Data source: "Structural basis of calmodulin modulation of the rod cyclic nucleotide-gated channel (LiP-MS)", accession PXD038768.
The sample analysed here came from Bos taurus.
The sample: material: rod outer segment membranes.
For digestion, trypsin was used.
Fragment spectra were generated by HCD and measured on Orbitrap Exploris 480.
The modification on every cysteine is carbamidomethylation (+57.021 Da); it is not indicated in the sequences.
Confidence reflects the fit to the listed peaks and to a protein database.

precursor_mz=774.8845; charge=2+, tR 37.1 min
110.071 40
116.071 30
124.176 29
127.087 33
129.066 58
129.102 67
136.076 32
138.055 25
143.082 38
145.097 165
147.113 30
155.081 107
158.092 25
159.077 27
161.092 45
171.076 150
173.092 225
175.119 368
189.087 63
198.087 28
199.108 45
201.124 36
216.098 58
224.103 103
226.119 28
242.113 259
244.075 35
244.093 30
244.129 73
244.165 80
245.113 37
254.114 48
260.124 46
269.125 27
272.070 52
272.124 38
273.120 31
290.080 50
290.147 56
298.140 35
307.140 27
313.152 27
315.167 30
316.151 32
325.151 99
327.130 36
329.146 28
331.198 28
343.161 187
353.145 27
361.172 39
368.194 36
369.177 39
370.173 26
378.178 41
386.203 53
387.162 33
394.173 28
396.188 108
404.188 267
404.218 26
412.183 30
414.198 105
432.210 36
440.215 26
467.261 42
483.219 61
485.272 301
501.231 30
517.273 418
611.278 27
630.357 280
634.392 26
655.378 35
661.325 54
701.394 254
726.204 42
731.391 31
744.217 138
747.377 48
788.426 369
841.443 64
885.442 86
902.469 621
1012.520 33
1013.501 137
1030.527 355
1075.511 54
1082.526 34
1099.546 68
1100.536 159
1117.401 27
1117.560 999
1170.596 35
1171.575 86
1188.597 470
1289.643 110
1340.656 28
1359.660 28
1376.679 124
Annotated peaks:
175.119 y1
290.147 y2
404.188 y3
517.273 y4
630.357 y5
701.394 y6
788.426 y7
902.469 y8
1030.527 y9
1117.560 y10
1188.597 y11
1289.643 y12
1376.679 y13
173.092 b2
260.124 b3
361.172 b4
432.210 b5
158.092 y1-NH3
273.120 y2-NH3
387.162 y3-NH3
386.203 y7-NH3(2+)
885.442 y8-NH3
1012.520 y9-H2O
1013.501 y9-NH3
1099.546 y10-H2O
1100.536 y10-NH3
1170.596 y11-H2O
1171.575 y11-NH3
1359.660 y13-NH3
155.081 b2-H2O
242.113 b3-H2O
343.161 b4-H2O
414.198 b5-H2O
501.231 b6-H2O
145.097 a2
159.077 int(AS)
161.092 int(TS-CO)
171.076 int(TS-H2O)
189.087 int(TS)
198.087 int(SQ-H2O)
216.098 int(SQ)
Best match: ATSTASQNSAIINDR
Reliability: near certain, 99%
Mods: none; Calculated mass: 1547.7540 Da; Bond coverage: 13 of 14